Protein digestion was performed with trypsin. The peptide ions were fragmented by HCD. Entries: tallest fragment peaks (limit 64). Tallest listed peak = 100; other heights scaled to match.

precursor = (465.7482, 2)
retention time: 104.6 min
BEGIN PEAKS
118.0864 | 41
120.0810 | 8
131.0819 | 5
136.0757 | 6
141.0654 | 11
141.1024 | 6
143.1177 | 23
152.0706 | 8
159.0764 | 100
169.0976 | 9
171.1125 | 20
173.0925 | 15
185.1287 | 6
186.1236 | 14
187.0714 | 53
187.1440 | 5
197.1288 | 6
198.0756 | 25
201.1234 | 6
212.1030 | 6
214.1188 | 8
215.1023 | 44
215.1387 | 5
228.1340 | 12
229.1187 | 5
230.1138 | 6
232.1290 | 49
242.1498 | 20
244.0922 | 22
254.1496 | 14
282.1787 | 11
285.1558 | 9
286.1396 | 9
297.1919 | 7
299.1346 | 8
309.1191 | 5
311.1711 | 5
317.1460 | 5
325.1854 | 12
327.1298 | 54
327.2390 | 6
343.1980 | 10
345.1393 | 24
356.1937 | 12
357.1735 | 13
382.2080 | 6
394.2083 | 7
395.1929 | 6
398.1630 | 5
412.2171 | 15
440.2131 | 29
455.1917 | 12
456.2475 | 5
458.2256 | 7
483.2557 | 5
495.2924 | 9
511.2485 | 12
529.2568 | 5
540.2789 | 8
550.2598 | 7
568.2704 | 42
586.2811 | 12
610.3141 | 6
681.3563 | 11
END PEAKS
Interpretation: DAGTIAGLNV
Est. probability: 0.99
Alternatives: none close
Modified residues: none; Chemical formula: C39H67N11O15; Precursor error: +0.0 ppm; Matched intensity: 69%; Bond coverage: 8 of 9; Observed mass: 929.482 Da; Cleavage: one end was not made by the enzyme
Ions assigned:
m/z 118.0864: y(1)
m/z 232.1290: y(2)
m/z 187.0714: b(2)
m/z 244.0922: b(3)
m/z 345.1393: b(4)
m/z 458.2256: b(5)
m/z 529.2568: b(6)
m/z 586.2811: b(7)
m/z 214.1188: y(2)-18
m/z 215.1023: y(2)-17
m/z 456.2475: y(5)-17
m/z 327.1298: b(4)-18
m/z 440.2131: b(5)-18
m/z 511.2485: b(6)-18
m/z 568.2704: b(7)-18
m/z 681.3563: b(8)-18
m/z 159.0764: a(2)
m/z 317.1460: a(4)
m/z 143.1177: int(GL-28)
m/z 171.1125: int(GL)
m/z 185.1287: int(IA)
m/z 187.1440: int(TI-28)
m/z 197.1288: int(TI-18)
m/z 212.1030: int(AGT-18)
m/z 215.1387: int(TI)
m/z 228.1340: int(LN)
m/z 230.1138: int(AGT)
m/z 242.1498: int(IAG)
m/z 285.1558: int(GLN)
m/z 343.1980: int(AGTI)
m/z 356.1937: int(AGLN)